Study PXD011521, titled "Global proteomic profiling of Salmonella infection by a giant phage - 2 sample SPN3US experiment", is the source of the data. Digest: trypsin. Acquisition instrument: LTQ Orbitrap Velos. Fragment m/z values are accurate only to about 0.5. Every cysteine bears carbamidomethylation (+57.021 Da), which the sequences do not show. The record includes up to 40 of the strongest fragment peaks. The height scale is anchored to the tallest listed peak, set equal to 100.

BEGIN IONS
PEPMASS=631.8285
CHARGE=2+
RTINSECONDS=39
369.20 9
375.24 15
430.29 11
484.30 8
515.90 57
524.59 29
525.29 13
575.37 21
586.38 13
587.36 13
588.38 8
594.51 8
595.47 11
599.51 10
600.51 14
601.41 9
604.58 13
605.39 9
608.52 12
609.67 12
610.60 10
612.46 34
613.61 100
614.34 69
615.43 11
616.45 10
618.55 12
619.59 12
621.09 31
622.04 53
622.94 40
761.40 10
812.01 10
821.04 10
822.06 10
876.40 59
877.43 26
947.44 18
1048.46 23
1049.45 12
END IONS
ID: ITTAN[+0.9840]GETVSLR, very high
Precursor mass error: -7.1 ppm
Share of listed intensity explained: 30%
Bonds covered: 5 of 11
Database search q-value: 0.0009
Neutral mass: 1261.642 Da
Residues the ladder does not order: I1-T2, G6-V9, S10-R12
Interpreted peaks:
369.20  b4-H2O
375.24  y3
484.30  b5-H2O
515.90  y10-H2O^2
575.37  y5 or y11^2
761.40  y7
876.40  y8
877.43  y8+i
947.44  y9
1048.46  y10
1049.45  y10+i